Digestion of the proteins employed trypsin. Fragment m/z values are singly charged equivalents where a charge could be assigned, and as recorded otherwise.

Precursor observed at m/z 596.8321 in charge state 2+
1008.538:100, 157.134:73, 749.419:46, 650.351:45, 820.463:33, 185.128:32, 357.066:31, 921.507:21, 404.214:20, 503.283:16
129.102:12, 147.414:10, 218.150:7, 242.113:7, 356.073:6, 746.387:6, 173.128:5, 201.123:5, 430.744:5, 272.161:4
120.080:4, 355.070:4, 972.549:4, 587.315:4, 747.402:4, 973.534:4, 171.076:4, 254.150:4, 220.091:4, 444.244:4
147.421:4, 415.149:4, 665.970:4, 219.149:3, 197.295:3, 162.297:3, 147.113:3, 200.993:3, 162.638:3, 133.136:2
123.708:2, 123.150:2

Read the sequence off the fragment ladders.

The precursor has m/z 596.8321 and charge 2+, which gives a neutral mass of 1191.650 Da.

Reading the y ions from the C-terminus, with water plus a proton (19.018) as the start:
y1 147.113: +128.095 = K
y2 218.150: +71.037 = A
y? 404.214: +186.064 = possibly W, or A + D, or E + G
y? 503.283: +99.069 = V
y? 650.351: +147.068 = F
y? 749.419: +99.068 = V
y? 820.463: +71.044 = A
y? 921.507: +101.044 = T
y? 1008.538: +87.031 = S
Delta mass, final y ion to intact peptide (MH+): 184.12 = possibly A + L/I

From the N-terminus, the b series, with one proton (1.007) as its origin:
b2 185.128: +184.121 = possibly A + L/I
b3 272.161: +87.033 = S
b5 444.244: +172.083 = possibly A + T

What the steps support is [184.121]STAVFV[186.064]AK; they leave the rest open.

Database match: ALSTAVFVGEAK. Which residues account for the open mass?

184.121 = AL (calculated 184.121)
186.064 = GE (calculated 186.064)
Calculated mass 1191.650 Da; observed 1191.650 Da.

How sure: 99%
Interpreted peaks:
y1 +K 147.113
y2 +A 218.150
y4 +GE 404.214
y5 +V 503.283
y6 +F 650.351
y7 +V 749.419
y8 +A 820.463
y9 +T 921.507
y10 +S 1008.538
b2 +AL 185.128
b3 +S 272.161
b5 +TA 444.244
y1-H2O 129.102
y2-NH3 201.123
b3-H2O 254.150
a2 157.134
F immonium 120.080